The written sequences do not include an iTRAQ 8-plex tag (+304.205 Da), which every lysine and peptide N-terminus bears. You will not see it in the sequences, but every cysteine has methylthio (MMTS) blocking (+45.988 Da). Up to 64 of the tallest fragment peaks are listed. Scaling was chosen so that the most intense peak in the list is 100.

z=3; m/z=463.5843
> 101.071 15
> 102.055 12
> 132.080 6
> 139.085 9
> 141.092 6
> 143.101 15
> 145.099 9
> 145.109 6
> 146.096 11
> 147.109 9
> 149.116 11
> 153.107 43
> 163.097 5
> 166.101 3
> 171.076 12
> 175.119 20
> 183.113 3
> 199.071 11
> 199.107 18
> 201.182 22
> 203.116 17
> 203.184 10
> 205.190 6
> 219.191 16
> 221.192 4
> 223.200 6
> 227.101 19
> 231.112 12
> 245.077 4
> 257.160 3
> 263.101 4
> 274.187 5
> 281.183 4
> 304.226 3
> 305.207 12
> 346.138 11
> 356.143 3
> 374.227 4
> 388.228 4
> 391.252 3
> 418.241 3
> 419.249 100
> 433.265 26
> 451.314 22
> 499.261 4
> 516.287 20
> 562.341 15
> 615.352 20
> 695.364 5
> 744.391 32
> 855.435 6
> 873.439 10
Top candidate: NPEEVQNVR
Match probability: 99%
Modified residues: only the fixed ones | Bond coverage: 8 of 8 | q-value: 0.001 | Observed mass: 1387.731 Da | Residues whose order the peaks leave open: none
Ions assigned:
- 101.071: imm(Q)
- 102.055: imm(E)
- 175.119: y1
- 257.160: y2-NH3
- 274.187: y2
- 356.143: int PEE
- 388.228: y3
- 419.249: b1
- 499.261: y4-NH3
- 516.287: y4
- 615.352: y5
- 744.391: y6
- 855.435: b5-H2O
- 873.439: y7

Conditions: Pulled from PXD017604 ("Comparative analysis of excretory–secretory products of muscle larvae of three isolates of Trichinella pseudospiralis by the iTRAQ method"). Sample source (organism): Trichinella pseudospiralis. Excretory-secretory products of muscle larvae from three geographic isolates of Trichinella pseudospiralis (Russia, USA, Australia) were compared by iTRAQ-based quantitative proteomics. Each isolate was labelled with two iTRAQ channels, and all six were pooled, so every run holds all isolates. ES proteins digested enzymatically, labelled with iTRAQ (113/117 USA, 114/118 AUS, 115/119 RUS), pooled and fractionated; LC-MS/MS on Q Exactive. Sample conditions: material: excretory-secretory products of muscle larvae; time: muscle larva stage; isolates mixed: USA, Australia, Russia (2 channels each). Enzymatic digestion was performed using trypsin. Data acquired on Q Exactive.